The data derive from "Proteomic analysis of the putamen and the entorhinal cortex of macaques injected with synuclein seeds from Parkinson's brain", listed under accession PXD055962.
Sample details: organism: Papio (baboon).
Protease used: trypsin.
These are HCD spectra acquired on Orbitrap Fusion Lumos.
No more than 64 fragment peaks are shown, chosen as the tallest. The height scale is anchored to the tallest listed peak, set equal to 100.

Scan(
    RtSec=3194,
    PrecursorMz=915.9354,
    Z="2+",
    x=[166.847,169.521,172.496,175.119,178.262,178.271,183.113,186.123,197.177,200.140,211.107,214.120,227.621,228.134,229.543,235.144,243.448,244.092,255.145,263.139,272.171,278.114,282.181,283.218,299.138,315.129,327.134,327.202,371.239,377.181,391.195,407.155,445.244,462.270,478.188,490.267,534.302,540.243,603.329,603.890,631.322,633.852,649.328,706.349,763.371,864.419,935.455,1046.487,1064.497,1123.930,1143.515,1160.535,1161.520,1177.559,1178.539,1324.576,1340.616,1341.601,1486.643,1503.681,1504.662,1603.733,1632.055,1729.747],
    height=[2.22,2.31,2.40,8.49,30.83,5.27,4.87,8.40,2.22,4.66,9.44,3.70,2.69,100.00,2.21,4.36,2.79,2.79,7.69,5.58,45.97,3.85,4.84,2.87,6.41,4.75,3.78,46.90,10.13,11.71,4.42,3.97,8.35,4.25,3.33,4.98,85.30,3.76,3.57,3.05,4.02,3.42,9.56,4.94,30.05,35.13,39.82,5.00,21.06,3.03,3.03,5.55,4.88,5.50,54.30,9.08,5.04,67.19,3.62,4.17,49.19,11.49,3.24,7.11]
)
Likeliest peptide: INVYYNEATGGN(+0.98)YVPR
Certainty: 99%
Modifications: deamidation on N12; Intensity explained: 85%; Bond coverage: 14 of 15; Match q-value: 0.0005; From protein: Tubulin beta chain (TUBB4A, A0A096NWZ7); Location: 47-62; Order not fixed by the main ion series: I1-N2
Ion assignments:
228.134 b2
534.302 y4
1341.601 y12
1178.539 y11
1504.662 y13
327.202 b3
272.171 y2
935.455 y9
864.419 y8
763.371 y7
1064.497 y10
377.181 internal-NVY
1603.733 y14
371.239 y3
649.328 y5
211.107 b2-NH3
1324.576 y12-NH3
175.119 y1
186.123 internal-NV-CO
255.145 y2-NH3
299.138 internal-YY-CO
263.139 internal-VY
1160.535 y11-H2O
1046.487 y10-H2O
490.267 b4
706.349 y6
1161.520 y11-NH3
315.129 internal-NEA
200.140 a2
235.144 internal-VY-CO
462.270 a4
407.155 internal-YNE
278.114 internal-YN
327.134 internal-YY
540.243 internal-NVYY
214.120 internal-NV
1486.643 y13-H2O
244.092 internal-NE